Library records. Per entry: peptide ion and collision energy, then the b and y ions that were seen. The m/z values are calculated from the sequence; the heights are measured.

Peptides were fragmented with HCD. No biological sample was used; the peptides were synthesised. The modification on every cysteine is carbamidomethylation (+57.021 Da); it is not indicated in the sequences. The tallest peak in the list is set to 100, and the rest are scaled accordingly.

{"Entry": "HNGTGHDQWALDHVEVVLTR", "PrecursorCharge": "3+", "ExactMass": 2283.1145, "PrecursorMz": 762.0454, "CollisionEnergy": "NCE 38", "mzs": [175.119, 252.109, 360.146, 410.178, 424.176, 488.319, 587.388, 716.430, 719.286, 815.499, 952.557, 1067.584, 1180.668], "intensities": [100, 53, 16, 14, 13, 17, 33, 77, 13, 50, 55, 41, 18], "annotation": ["y1+", "b2+", "b7++", "b4+", "b8++", "y4+", "y5+", "y6+", "b7+", "y7+", "y8+", "y9+", "y10+"]}

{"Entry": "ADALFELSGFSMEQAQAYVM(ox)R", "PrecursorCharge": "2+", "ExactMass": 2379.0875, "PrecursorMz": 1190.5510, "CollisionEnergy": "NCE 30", "mzs": [175.119, 187.071, 258.108, 322.154, 371.193, 421.223, 518.261, 584.286, 647.304, 655.323, 760.388, 783.382, 854.419, 904.441, 982.477, 1051.510, 1111.520, 1242.561, 1329.593, 1476.661, 1533.682, 1620.714], "intensities": [11, 8, 100, 24, 35, 35, 33, 40, 40, 45, 10, 26, 34, 9, 28, 9, 32, 15, 64, 26, 30, 41], "annotation": ["y1+", "b2+", "b3+", "y2+", "b4+", "y3+", "b5+", "y4+", "b6+", "y5+", "b7+", "y6+", "y7+", "b9+", "y8+", "b10+", "y9+", "y10+", "y11+", "y12+", "y13+", "y14+"]}

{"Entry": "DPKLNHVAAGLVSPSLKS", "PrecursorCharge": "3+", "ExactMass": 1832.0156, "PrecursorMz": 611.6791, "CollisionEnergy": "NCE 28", "mzs": [106.050, 213.087, 234.145, 266.160, 309.676, 341.182, 347.229, 353.188, 359.211, 402.722, 415.753, 434.261, 438.240, 454.266, 473.759, 479.782, 502.270, 531.314, 558.812, 564.835, 568.309, 608.346, 618.346, 633.364, 651.862, 690.386, 700.388, 705.368, 717.414, 743.904, 746.928, 800.446, 804.436, 810.975, 830.498, 875.473, 887.520, 946.510, 958.557, 1003.532, 1029.594, 1116.616, 1128.662, 1215.684, 1302.716], "intensities": [4, 7, 37, 11, 6, 3, 6, 98, 6, 89, 3, 5, 75, 4, 46, 3, 47, 67, 64, 3, 4, 27, 100, 7, 24, 7, 3, 53, 78, 13, 17, 11, 5, 12, 15, 4, 61, 3, 51, 6, 92, 4, 4, 4, 2], "annotation": ["y1+", "b2+", "y2+", "y5++", "y6++", "b3+", "y3+", "b6++", "y7++", "b7++", "y8++", "y4+", "b8++", "b4+", "b9++", "y10++", "b10++", "y5+", "b11++", "y12++", "b5+", "b12++", "y6+", "y13++", "b13++", "y14++", "b14++", "b6+", "y7+", "b15++", "y15++", "b16++", "b7+", "y16++", "y8+", "b8+", "y9+", "b9+", "y10+", "b10+", "y11+", "b11+", "y12+", "b12+", "b13+"]}